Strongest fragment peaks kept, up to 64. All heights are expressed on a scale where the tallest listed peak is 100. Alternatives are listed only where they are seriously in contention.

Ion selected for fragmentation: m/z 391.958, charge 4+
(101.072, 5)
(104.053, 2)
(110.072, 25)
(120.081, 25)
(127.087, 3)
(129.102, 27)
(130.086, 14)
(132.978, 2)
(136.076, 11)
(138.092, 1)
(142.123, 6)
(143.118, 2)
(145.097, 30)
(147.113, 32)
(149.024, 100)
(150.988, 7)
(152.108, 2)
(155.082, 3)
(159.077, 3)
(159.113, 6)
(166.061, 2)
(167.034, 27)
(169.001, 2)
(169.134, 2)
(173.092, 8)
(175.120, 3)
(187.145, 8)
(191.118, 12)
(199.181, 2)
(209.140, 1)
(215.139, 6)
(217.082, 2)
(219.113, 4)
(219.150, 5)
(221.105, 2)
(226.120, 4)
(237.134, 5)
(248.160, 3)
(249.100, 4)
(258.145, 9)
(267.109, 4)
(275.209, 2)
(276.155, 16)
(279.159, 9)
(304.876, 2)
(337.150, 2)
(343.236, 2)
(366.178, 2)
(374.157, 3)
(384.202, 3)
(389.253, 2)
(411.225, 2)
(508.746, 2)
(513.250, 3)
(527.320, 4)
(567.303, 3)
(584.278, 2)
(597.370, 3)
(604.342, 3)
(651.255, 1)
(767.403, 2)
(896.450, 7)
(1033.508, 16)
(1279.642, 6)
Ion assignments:
| m/z | ion |
|---|---|
| 147.11 | y1 |
| 129.10 | y1-18 |
| 110.07 | Imm-H |
| 120.08 | Imm-F |
| 1033.51 | y8 |
| 130.09 | y1-17 |
| 136.08 | Imm-Y |
| 187.15 | a2 |
| 896.45 | y7 |
| 1279.64 | y10 |
| 215.14 | b2 |
| 101.07 | Imm-Q |
| 384.20 | y6^2+ |
| 604.34 | y5 |
| 513.25 | int(FVHE) |
| 366.18 | int(VHE) |
| 767.40 | y6 |
| 275.21 | y2 |
| 389.25 | y3 |
| 508.75 | y8-17^2+ |
Best candidate: LTAFVHEYSQNKK
Probability correct: 99%
Elemental formula: C71H109N19O21
Monoisotopic mass: 1563.8045 Da
Bond coverage: 9 of 12
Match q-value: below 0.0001
Protein: Uroporphyrinogen decarboxylase (hemE, P32395)
Protein positions: 336-348
Taxon: Bacillus subtilis
Measured neutral mass: 1563.803 Da
Order not fixed by the main ion series: L1-T2, F4-V5, S9-Q10

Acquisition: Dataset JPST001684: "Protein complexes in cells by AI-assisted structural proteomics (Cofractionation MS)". Organism: Bacillus subtilis subsp. subtilis str. 168. The sample: strain: 168. Proteolytic enzyme: trypsin. Instrument used: Q Exactive.